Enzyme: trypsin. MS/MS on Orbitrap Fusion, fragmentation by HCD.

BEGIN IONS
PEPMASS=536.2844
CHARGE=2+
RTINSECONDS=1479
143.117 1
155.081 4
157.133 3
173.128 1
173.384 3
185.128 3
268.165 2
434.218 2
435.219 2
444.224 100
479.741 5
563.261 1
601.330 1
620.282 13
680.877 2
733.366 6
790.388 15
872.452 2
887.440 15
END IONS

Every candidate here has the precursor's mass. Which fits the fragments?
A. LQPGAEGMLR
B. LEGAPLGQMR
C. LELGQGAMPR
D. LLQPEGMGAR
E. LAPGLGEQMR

Candidate E, LAPGLGEQMR. Matching b and y ions: 2 for A, 2 for B, 1 for C, 3 for D and 9 for E.

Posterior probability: 99%
Ions assigned: 155.08 (internal PG), 157.13 (a2), 185.13 (b2), 268.17 (internal PGL), 434.22 (y3), 435.22 (y8-H2O++), 444.22 (y8++), 479.74 (y9++), 563.26 (y4), 620.28 (y5), 733.37 (y6), 790.39 (y7), 887.44 (y8)